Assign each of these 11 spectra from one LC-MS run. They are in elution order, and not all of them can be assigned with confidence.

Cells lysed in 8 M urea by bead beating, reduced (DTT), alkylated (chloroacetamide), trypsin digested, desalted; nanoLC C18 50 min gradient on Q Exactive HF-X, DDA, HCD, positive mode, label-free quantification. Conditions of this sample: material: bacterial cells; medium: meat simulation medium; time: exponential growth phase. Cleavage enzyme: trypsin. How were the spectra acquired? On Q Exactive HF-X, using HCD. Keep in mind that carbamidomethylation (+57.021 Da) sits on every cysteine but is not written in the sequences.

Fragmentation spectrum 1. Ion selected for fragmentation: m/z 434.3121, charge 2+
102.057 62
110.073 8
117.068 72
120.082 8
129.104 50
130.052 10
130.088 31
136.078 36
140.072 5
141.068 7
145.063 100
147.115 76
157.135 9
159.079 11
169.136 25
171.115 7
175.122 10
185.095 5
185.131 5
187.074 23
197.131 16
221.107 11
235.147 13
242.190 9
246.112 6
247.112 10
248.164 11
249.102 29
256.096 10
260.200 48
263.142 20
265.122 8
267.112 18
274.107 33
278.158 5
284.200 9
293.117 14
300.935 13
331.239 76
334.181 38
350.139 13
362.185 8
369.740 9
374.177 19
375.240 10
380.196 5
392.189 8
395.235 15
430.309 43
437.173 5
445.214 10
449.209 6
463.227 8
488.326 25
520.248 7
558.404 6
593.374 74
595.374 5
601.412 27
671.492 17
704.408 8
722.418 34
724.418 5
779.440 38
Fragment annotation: no ion series assigned
Proposed sequence: no reliable match

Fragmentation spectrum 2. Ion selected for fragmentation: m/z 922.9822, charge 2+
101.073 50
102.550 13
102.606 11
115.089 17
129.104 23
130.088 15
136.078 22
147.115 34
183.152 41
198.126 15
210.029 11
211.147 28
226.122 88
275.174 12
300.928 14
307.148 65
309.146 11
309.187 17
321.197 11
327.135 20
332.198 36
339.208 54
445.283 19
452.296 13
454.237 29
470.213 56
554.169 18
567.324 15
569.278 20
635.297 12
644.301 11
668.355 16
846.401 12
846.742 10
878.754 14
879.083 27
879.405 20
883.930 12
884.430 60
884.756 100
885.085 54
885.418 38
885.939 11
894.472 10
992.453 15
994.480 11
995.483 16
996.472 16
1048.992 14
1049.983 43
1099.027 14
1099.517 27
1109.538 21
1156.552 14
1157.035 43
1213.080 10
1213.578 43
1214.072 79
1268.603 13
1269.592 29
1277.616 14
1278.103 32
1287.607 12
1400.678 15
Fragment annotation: no ion series assigned
Proposed sequence: unassigned

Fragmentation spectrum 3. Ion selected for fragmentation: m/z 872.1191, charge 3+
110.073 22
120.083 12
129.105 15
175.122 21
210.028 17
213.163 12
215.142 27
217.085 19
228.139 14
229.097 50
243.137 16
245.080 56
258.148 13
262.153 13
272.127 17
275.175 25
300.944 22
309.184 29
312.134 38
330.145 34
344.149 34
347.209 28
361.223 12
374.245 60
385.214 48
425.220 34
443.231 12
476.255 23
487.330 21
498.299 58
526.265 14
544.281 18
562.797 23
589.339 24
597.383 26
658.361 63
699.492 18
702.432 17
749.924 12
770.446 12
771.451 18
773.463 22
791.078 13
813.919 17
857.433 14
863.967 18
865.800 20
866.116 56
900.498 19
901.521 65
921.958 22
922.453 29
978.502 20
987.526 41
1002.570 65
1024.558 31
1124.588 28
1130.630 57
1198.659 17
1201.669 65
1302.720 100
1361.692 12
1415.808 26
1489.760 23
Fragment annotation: 175.122 -> y1 +R | 347.209 -> y3 +AT | 658.361 -> y6 +PVD | 771.451 -> y7 +I | 900.498 -> y8 +E | 987.526 -> y9 +S | 1124.588 -> y10 +H | 562.797 -> y10++ | 791.078 -> y20+++ | 243.137 -> b2 +LE | 1361.692 -> b11 | 1489.760 -> b12 +Q | 813.919 -> b13++ +H | 857.433 -> b14++ +S | 921.958 -> b15++ +E | 978.502 -> b16++ +I | 544.281 -> y5-NH3 | 215.142 -> a2 | 866.116 -> p-NH3+++ | 110.073 -> imm(H) | 120.083 -> imm(F) | 922.453 -> b15++ isotope
Proposed sequence: LETLFRPFNNEQHSEIPVDATR isolated at M+1 (0.90)
Molecular formula: C115H177N33O37
Bonds covered: 9 of 21
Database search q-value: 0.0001
Taxon: Brochothrix thermosphacta

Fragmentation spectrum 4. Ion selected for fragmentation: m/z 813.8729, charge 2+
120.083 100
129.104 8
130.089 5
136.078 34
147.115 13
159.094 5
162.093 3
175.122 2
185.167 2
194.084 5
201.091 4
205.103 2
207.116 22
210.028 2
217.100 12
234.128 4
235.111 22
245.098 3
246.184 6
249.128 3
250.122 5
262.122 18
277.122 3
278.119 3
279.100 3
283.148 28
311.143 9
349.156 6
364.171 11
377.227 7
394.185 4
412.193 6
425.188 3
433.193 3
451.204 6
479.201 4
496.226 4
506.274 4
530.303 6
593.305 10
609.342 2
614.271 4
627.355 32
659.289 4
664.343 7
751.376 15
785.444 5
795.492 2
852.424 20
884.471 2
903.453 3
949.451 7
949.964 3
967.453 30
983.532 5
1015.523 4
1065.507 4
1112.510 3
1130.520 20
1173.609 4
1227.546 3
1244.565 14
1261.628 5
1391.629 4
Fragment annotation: 147.115 -> y1 +K | 246.184 -> y2 +V | 377.227 -> y3 +M | 506.274 -> y4 +E | 593.305 -> y5 +S | 664.343 -> y6 +A | 751.376 -> y7 +S | 852.424 -> y8 +T | 967.453 -> y9 +D | 1130.520 -> y10 +Y | 1244.565 -> y11 +N | 1391.629 -> y12 +F | 235.111 -> b2 +FS | 496.226 -> b4 +FN | 659.289 -> b5 +Y | 129.104 -> y1-H2O | 130.089 -> y1-NH3 | 949.451 -> y9-H2O | 1112.510 -> y10-H2O | 1227.546 -> y11-NH3 | 614.271 -> y11-NH3++ | 217.100 -> b2-H2O | 364.171 -> b3-H2O | 479.201 -> b4-NH3 | 207.116 -> a2 | 234.128 -> internal FN-CO | 250.122 -> internal NY-CO | 262.122 -> internal FN | 278.119 -> internal NY | 279.100 -> internal YD | 349.156 -> internal SFN | 425.188 -> internal FNY | 120.083 -> imm(F) | 136.078 -> imm(Y)
Proposed sequence: FSFNYDTSASEMVK isolated at M+1 (0.99)
Molecular formula: C72H104N16O25S
Bonds covered: 12 of 13
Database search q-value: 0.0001
Taxon: Brochothrix thermosphacta

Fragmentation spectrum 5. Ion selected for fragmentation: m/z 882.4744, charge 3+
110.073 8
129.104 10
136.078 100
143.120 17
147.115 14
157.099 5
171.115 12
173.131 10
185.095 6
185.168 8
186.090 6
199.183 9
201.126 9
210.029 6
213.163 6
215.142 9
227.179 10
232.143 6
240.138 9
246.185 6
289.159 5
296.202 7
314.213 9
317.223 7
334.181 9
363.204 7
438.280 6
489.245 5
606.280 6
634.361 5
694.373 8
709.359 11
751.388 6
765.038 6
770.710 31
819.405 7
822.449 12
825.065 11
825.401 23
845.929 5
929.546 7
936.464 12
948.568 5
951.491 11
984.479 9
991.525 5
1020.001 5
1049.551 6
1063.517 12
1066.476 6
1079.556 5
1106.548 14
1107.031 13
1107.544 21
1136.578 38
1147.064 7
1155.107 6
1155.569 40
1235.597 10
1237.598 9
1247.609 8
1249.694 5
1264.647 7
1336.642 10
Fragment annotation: 147.115 -> y1 +K | 246.185 -> y2 +V | 317.223 -> y3 +A | 709.359 -> y6 +NDY | 822.449 -> y7 +I | 951.491 -> y8 +E | 1079.556 -> y9 +Q | 1136.578 -> y10 +G | 1264.647 -> y11 +Q | 634.361 -> b12++ | 129.104 -> y1-H2O | 289.159 -> y5-H2O++ | 1247.609 -> y11-NH3 | 240.138 -> b2-H2O | 948.568 -> b9-H2O | 1249.694 -> b12-H2O | 334.181 -> internal YAV | 438.280 -> internal PQIV | 136.078 -> imm(Y)
Proposed sequence: EKPQIVVATVDSLQGQEINDYAVK isolated at M+1 (0.80) / EKPQIVVATVDSLQ[Deamidated]GQEINDYAVK (0.10)
Either deamidation, or the instrument picked a heavier isotope.
Taxon: Brochothrix thermosphacta

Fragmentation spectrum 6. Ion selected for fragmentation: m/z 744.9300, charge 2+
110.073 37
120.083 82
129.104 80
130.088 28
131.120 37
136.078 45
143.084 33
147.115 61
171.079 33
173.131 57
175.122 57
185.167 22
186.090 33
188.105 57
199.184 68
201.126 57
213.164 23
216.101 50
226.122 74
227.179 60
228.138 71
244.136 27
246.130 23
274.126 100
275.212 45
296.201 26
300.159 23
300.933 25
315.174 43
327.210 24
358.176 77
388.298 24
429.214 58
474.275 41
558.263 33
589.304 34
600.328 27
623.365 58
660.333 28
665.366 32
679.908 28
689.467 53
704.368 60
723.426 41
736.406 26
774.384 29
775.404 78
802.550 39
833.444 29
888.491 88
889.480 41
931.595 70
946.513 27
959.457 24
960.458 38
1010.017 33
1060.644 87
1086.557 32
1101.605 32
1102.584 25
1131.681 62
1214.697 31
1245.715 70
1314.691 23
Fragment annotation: 147.115 -> y1 +K | 275.212 -> y2 +K | 388.298 -> y3 +I | 689.467 -> y6 +STI | 802.550 -> y7 +I | 931.595 -> y8 +E | 1060.644 -> y9 +E | 1131.681 -> y10 +A | 1245.715 -> y11 +N | 623.365 -> y11++ | 679.908 -> y12++ +I | 244.136 -> b2 +[Carbamyl]-SI | 358.176 -> b3 +N | 429.214 -> b4 +A | 558.263 -> b5 +E | 129.104 -> y1-H2O | 130.088 -> y1-NH3 | 226.122 -> b2-H2O | 736.406 -> p-NH3++
Proposed sequence: [Carbamyl]-SINAEEISTIIKK (0.90)
Molecular formula: C64H113N17O23
Bonds covered: 10 of 12
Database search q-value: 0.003
Taxon: Brochothrix thermosphacta

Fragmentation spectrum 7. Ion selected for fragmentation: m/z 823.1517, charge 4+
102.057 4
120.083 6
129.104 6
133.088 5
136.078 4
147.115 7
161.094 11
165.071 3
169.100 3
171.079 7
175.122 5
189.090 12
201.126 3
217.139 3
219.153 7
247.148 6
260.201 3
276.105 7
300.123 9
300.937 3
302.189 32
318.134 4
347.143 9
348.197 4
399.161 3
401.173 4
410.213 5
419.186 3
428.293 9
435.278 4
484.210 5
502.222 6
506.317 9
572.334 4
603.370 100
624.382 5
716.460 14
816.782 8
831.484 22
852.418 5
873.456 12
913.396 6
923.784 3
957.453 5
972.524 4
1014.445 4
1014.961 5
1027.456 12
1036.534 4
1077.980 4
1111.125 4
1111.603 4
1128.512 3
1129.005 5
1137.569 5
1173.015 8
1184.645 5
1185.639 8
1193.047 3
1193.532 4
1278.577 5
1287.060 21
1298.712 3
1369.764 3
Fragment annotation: 175.122 -> y1 +R | 435.278 -> y3 +FL | 506.317 -> y4 +A | 603.370 -> y5 +P | 302.189 -> y5++ | 716.460 -> y6 +I | 831.484 -> y7 +D | 923.784 -> y24+++ | 189.090 -> b2 +TS | 318.134 -> b3 +E | 419.186 -> b4 +T | 1173.015 -> b21++ | 1287.060 -> b23++ +LD | 171.079 -> b2-H2O | 300.123 -> b3-H2O | 401.173 -> b4-H2O | 502.222 -> b5-H2O | 161.094 -> a2 | 169.100 -> internal PA | 102.057 -> imm(E) | 120.083 -> imm(F)
Proposed sequence: TSETTPVNETPRHDFEADSDDLDIPAFLR isolated at M+1 (0.85)
Molecular formula: C141H214N38O53
Bonds covered: 11 of 28
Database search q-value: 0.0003
Taxon: Brochothrix thermosphacta

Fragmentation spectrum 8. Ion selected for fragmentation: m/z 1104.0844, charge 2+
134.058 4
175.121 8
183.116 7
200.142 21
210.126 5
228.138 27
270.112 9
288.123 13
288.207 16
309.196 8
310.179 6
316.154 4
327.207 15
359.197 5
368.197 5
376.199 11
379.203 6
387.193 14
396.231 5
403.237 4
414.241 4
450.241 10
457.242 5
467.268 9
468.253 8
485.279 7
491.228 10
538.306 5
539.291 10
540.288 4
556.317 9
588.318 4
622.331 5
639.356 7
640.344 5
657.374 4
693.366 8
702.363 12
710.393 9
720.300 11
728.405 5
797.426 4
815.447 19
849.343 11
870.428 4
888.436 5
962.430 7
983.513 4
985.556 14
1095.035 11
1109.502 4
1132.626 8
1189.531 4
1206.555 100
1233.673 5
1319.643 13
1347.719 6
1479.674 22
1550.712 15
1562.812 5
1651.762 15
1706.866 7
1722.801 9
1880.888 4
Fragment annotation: 175.121 -> y1 +R | 288.207 -> y2 +L | 403.237 -> y3 +D | 588.318 -> y5 +NA | 702.363 -> y6 +N | 815.447 -> y7 +L | 985.556 -> y9 +GI | 1132.626 -> y10 +F | 1233.673 -> y11 +T | 1347.719 -> y12 +N | 1562.812 -> y14 +SQ | 1706.866 -> y16 +GS | 288.123 -> b3 +ASE | 387.193 -> b4 +V | 457.242 -> y4-NH3 | 270.112 -> b3-H2O | 539.291 -> b6-H2O | 359.197 -> a4 | 316.154 -> internal SEV | 491.228 -> internal QNTF
Proposed sequence: ASEVLGSSQNTFGILNNADLR isolated at M+1 (0.90)
Molecular formula: C93H152N28O34
Bonds covered: 14 of 20
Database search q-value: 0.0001
Taxon: Brochothrix thermosphacta

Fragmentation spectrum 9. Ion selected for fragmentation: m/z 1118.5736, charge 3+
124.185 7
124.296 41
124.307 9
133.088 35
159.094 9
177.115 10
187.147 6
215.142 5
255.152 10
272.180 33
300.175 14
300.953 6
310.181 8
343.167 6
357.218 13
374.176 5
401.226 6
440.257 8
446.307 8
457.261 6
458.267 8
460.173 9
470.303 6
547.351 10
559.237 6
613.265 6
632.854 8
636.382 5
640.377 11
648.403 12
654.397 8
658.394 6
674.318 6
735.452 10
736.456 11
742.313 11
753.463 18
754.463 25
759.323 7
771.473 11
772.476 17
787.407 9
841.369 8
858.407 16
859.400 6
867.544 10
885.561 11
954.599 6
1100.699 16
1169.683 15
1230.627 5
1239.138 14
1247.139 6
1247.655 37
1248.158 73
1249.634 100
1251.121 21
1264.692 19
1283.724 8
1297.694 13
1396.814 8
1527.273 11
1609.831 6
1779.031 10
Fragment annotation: 310.181 -> y2 +YK | 1264.692 -> y11 | 632.854 -> y11++ | 1609.831 -> y14 +EN[Deamidated]T | 1248.158 -> y22++ | 1297.694 -> y23++ +V | 1527.273 -> y27++ | 300.175 -> b2 +WL | 401.226 -> b3 +T | 858.407 -> b7 | 1247.655 -> y11-NH3 | 1239.138 -> y22-H2O++ | 613.265 -> b5-NH3 | 742.313 -> b6-NH3 | 841.369 -> b7-NH3 | 272.180 -> a2 | 343.167 -> internal NEV | 357.218 -> internal KEV | 374.176 -> internal PFE | 458.267 -> internal SELK | 460.173 -> internal TDNE | 470.303 -> internal LKEV | 159.094 -> imm(W)
Proposed sequence: WLTDNEVPFESVNIVEN[Deamidated]TPTASELKEVYK isolated at M+1 (0.45) / WLTDNEVPFESVN[Deamidated]IVENTPTASELKEVYK isolated at M+1 (0.10)

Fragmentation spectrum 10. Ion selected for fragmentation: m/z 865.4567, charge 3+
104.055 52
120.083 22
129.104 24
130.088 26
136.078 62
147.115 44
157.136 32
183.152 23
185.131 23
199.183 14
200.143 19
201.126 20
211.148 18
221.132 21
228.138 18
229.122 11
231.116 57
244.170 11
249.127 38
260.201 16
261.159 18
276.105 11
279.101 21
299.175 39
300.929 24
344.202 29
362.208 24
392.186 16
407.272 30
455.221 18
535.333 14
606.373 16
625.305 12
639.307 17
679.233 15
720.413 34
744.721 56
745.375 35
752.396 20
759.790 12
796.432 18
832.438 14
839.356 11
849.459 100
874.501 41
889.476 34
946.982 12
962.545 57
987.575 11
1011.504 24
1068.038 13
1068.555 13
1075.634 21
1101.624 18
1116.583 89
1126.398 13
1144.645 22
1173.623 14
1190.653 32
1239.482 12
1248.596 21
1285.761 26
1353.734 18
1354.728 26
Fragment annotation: 147.115 -> y1 +K | 261.159 -> y2 +N | 796.432 -> y13++ | 889.476 -> y14++ +W | 946.982 -> y15++ +D | 1011.504 -> y16++ +E | 1068.038 -> y17++ +L | 744.721 -> y18+++ +P | 249.127 -> b2 +FT | 362.208 -> b3 +I | 1116.583 -> b18++ | 129.104 -> y1-H2O | 130.088 -> y1-NH3 | 231.116 -> b2-H2O | 344.202 -> b3-H2O | 221.132 -> a2 | 455.221 -> internal PLED | 120.083 -> imm(F) | 136.078 -> imm(Y)
Proposed sequence: FTIPLEDWPTIREDYEIITNK isolated at M+1 (0.99)
Molecular formula: C120H181N27O37
Bonds covered: 10 of 20
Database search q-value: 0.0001

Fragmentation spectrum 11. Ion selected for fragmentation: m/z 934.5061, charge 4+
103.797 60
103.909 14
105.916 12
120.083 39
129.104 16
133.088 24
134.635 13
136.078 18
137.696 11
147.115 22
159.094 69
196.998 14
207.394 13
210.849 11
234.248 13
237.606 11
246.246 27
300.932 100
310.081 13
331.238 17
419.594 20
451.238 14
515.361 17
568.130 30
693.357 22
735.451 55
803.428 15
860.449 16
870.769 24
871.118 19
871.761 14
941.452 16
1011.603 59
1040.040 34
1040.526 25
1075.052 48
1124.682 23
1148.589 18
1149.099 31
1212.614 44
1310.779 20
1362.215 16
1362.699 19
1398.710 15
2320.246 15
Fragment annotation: 147.115 -> y1 +K | 331.238 -> y3 +AI | 515.361 -> y5 +LA | 735.451 -> y7 +GY | 1011.603 -> y9 +YL | 1124.682 -> y10 +L | 1310.779 -> y11 +W | 871.118 -> y23+++ | 803.428 -> b15++ | 860.449 -> b16++ +N | 693.357 -> b19+++ +TQE | 1075.052 -> b20++ +A | 1148.589 -> b21++ +F | 1212.614 -> b22++ +Q | 870.769 -> b23+++ +W | 1362.215 -> b24++ +L | 129.104 -> y1-H2O | 120.083 -> imm(F) | 136.078 -> imm(Y) | 159.094 -> imm(W) | 1149.099 -> b21++ isotope
Proposed sequence: KLGQTYGFDISRPAANTQEAFQWLYLGYLAAIK isolated at M+1 (0.90)
Molecular formula: C175H261N43O48
Bonds covered: 13 of 32
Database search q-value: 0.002